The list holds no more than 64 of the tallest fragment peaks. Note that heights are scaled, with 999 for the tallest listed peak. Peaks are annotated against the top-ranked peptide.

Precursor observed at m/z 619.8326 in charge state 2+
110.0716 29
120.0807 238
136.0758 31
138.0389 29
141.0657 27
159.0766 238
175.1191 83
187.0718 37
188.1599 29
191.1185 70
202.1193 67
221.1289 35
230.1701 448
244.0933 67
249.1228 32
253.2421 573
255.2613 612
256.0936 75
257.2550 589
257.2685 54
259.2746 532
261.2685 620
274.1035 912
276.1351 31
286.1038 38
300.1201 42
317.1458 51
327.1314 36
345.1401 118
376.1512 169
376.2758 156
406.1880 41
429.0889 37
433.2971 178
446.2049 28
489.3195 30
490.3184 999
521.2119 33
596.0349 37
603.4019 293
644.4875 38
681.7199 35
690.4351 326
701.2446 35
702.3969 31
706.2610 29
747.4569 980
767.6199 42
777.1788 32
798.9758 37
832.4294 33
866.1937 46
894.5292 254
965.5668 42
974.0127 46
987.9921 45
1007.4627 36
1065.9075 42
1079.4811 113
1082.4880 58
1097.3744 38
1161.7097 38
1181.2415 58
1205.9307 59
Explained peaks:
376.28  y1 +K[+229.1629]
433.30  y2 +G
490.32  y3 +G
603.40  y4 +L
690.44  y5 +S
747.46  y6 +G
894.53  y7 +F
965.57  y8 +A
159.08  b2 +TG
274.10  b3 +D
345.14  b4 +A
141.07  b2-H2O
256.09  b3-H2O
327.13  b4-H2O
317.15  a4
187.07  internal DA
244.09  internal GDA
276.14  internal AFG
120.08  Imm-F
230.17  whole tag
Leading candidate: TGDAFGSLGGK[+229.1629] [99%]
Chemical formula: C51[13C]4H88N13[15N]O18
Precursor mass error: +0.1 ppm
Intensity explained: 54%
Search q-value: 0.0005
Protein match: Uncharacterized protein (MGAL_10B003980, A0A8B6EQN5)
Protein's organism: Mytilus galloprovincialis
Order not shown by the fragments: T1-G2

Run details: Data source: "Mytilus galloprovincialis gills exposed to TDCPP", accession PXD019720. This one is from Mytilus galloprovincialis. Sample details: run type: fraction series; material: gills; mixed conditions: control, solvent control (acetone) and TDCPP 10 µg/L at 7 and 28 days; extract: high pH reversed-phase peptide fraction; fraction: fraction 3. Protease: trypsin. Spectra from LTQ Orbitrap Elite.